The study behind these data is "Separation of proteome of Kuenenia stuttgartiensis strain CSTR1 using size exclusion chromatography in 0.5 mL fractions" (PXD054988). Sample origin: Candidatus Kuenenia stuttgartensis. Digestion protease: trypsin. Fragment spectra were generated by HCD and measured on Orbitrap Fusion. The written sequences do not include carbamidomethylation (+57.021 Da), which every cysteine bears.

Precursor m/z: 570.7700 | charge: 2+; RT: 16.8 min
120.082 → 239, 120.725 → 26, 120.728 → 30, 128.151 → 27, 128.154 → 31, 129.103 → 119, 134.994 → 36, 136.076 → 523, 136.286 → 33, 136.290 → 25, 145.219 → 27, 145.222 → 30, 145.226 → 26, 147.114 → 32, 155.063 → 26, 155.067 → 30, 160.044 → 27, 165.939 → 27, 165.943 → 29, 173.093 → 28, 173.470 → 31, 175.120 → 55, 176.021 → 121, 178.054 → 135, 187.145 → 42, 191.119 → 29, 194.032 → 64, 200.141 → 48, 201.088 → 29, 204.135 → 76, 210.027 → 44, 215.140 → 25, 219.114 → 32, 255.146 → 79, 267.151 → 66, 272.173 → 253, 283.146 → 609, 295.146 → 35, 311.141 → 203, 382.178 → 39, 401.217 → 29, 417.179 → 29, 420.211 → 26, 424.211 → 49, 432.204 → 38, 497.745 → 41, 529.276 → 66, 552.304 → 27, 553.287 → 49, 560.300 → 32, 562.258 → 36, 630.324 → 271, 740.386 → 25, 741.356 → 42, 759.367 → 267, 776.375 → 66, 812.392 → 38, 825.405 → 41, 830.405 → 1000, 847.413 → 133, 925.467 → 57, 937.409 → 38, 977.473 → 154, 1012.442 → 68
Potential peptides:
1) YFAETQEPR (0.99)
Modified residues: none | Precursor mass error: +0.6 ppm | Bond coverage: 8 of 8 | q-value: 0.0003 | Protein match: Similar to ubiquinone biosynthesis protein UbiB (ubiB, Q1Q4J0) | Position in protein: 54-62 | Taxon: Kuenenia stuttgartiensis
Assignments:
120.082 → 239 immonium F, 120.725 → 26 ?, 120.728 → 30 ?, 128.151 → 27 ?, 128.154 → 31 ?, 129.103 → 119 ?, 134.994 → 36 ?, 136.076 → 523 immonium Y, 136.286 → 33 ?, 136.290 → 25 ?, 145.219 → 27 ?, 145.222 → 30 ?, 145.226 → 26 ?, 147.114 → 32 ?, 155.063 → 26 ?, 155.067 → 30 ?, 160.044 → 27 ?, 165.939 → 27 ?, 165.943 → 29 ?, 173.093 → 28 int AE-CO, 173.470 → 31 ?, 175.120 → 55 y1, 176.021 → 121 ?, 178.054 → 135 ?, 187.145 → 42 ?, 191.119 → 29 int FA-CO, 194.032 → 64 ?, 200.141 → 48 ?, 201.088 → 29 int AE, 204.135 → 76 ?, 210.027 → 44 ?, 215.140 → 25 ?, 219.114 → 32 int FA, 255.146 → 79 y2-NH3, 267.151 → 66 ?, 272.173 → 253 y2, 283.146 → 609 a2, 295.146 → 35 ?, 311.141 → 203 b2, 382.178 → 39 b3, 401.217 → 29 y3, 417.179 → 29 ?, 420.211 → 26 ?, 424.211 → 49 ?, 432.204 → 38 ?, 497.745 → 41 ?, 529.276 → 66 y4, 552.304 → 27 ?, 553.287 → 49 ?, 560.300 → 32 ?, 562.258 → 36 prec-NH3(2+), 630.324 → 271 y5, 740.386 → 25 ?, 741.356 → 42 y6-H2O, 759.367 → 267 y6, 776.375 → 66 ?, 812.392 → 38 y7-H2O, 825.405 → 41 ?, 830.405 → 1000 y7, 847.413 → 133 ?, 925.467 → 57 ?, 937.409 → 38 ?, 977.473 → 154 y8, 1012.442 → 68 ?